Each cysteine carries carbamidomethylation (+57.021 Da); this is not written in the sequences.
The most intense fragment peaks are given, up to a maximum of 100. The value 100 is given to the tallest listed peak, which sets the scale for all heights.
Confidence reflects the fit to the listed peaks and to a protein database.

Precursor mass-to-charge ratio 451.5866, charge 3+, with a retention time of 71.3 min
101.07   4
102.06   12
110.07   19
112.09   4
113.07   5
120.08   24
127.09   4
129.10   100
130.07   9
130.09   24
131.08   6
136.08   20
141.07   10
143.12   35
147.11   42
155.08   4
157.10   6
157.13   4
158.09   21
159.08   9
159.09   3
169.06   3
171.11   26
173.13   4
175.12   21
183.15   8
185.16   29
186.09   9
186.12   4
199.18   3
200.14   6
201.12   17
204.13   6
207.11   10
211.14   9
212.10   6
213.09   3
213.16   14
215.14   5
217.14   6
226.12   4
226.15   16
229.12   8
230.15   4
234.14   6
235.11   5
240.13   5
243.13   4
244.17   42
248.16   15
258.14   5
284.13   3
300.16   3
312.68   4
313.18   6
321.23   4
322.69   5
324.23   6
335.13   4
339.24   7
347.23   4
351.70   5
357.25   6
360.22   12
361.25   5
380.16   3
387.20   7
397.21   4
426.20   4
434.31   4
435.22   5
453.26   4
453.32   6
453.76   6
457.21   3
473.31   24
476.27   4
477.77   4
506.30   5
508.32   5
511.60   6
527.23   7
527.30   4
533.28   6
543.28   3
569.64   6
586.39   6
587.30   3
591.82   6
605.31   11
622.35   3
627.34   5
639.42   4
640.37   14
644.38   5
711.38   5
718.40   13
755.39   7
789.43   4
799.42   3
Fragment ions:
147.11,y1 +K
244.17,y2 +P
357.25,y3 +L
640.37,y6 +PAD
755.39,y7 +N[Deamidated]
477.77,y9 2+ +AK
591.82,y11 2+ +VE
627.34,y12 2+ +A
171.11,b2 +VA
129.10,y1-H2O
130.09,y1-NH3
226.15,y2-H2O
339.24,y3-H2O
622.35,y6-H2O
533.28,y10-H2O 2+
397.21,b8-NH3 2+
143.12,a2
284.13,int. N[Deamidated]PA
300.16,int. AVE
102.06,imm E
Proposed peptides:
1) VAVEAKN[Deamidated]PADLPK: 0.99
Mods: deamidation on N7 | Calculated monoisotopic mass: 1351.7347 Da | Intensity explained: 38% | Cleavages seen: 8 of 12 | Precursor neutral mass: 1351.738 Da | Stretches of unproven order: V3-E4, A5-K6, P8-D10

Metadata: Sample: Homo sapiens. The protease here was trypsin. Fragmented by HCD.